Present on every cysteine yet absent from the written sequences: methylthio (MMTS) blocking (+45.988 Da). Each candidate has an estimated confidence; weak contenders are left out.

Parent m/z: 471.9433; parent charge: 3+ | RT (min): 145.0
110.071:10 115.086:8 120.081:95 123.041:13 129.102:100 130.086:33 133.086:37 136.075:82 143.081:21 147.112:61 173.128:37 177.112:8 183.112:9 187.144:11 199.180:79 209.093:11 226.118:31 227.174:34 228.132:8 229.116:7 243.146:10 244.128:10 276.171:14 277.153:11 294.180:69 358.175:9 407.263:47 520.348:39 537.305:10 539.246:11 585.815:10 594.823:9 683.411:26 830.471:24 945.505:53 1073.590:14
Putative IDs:
1) LLNKDFYLLFK [99%]
Chemical formula: C71H108N14O16
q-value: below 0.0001
Measured neutral mass: 1412.808 Da
Order not shown by the fragments: none
Assigned peaks:
Imm-F	120.081
y1-H2O	129.102
y1-NH3	130.086
Imm-Y	136.075
y1	147.112
a2	199.180
b2	227.174
internal LN	228.132
internal NK	243.146
internal KD	244.128
y2-H2O	276.171
y2-NH3	277.153
y2	294.180
y3	407.263
y4	520.348
y8²⁺	537.305
internal DFYL	539.246
y9-NH3²⁺	585.815
y5	683.411
y6	830.471
y7	945.505
y8	1073.590

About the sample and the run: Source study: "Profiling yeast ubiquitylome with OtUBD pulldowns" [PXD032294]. Sample: Saccharomyces cerevisiae. Sample details: material: whole cell lysate, affinity pulldown eluate; medium: YPD; time: mid-exponential phase. Digestion was done with trypsin. The instrument was Q Exactive.